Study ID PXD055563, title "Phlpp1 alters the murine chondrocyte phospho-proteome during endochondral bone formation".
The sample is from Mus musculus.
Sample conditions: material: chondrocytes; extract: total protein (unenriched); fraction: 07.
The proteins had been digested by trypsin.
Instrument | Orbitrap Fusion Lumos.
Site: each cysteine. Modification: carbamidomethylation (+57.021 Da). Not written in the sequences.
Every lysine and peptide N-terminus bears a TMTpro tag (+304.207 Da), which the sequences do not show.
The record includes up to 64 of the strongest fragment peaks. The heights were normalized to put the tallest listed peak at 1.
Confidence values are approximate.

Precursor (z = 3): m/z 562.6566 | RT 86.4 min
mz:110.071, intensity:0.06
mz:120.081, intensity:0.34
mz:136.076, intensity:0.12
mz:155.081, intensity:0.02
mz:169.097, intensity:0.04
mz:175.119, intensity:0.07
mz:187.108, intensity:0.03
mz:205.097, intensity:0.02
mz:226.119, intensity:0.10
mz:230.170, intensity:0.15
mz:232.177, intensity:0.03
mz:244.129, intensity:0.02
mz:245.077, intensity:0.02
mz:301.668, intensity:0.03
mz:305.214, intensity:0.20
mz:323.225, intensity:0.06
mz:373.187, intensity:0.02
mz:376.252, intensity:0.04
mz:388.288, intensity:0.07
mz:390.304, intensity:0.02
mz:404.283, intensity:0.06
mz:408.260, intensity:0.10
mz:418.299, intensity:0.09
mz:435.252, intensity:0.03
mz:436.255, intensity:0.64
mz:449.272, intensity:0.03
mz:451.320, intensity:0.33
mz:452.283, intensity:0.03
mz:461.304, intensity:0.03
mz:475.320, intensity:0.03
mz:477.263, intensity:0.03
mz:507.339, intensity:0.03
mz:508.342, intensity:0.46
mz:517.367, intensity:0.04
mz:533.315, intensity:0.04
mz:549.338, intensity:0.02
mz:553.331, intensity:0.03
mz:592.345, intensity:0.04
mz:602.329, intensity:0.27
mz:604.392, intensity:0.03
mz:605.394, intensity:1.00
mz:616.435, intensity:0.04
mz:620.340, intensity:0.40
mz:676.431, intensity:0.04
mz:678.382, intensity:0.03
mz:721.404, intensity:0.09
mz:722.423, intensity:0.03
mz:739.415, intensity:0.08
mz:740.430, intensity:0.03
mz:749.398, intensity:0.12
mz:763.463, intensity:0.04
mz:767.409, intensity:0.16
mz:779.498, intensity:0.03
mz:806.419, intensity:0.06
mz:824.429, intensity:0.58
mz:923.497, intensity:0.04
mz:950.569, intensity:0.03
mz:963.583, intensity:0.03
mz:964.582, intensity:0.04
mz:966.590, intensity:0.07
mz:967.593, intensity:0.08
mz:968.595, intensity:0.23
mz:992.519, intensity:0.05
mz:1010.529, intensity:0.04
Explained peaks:
- 451.320: y1+
- 508.342: y2+
- 605.394: y3+
- 676.431: y4+
- 763.463: y5+
- 436.255: b1+
- 620.340: b3+
- 767.409: b4+
- 824.429: b5+
- 923.497: b6+
- 1010.529: b7+
- 602.329: b3-H2O+
- 749.398: b4-H2O+
- 806.419: b5-H2O+
- 992.519: b7-H2O+
- 408.260: a1+
- 592.345: a3+
- 739.415: a4+
- 155.081: int. PG
- 169.097: int. AP
- 187.108: int. VS
- 205.097: int. FG
- 226.119: int. APG
- 244.129: int. GVS
- 120.081: imm(F)
- 305.214: tag ion
Putative peptide: MPSFGVSAPGK [confident]
PTMs: only the fixed ones
Theoretical neutral mass: 1684.9468 Da
Precursor error: +0.7 ppm
Cleavages seen: 9 of 10
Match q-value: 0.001
Protein's organism: Mus musculus
Measured neutral mass: 1684.948 Da
Order taken from the database: P2-S3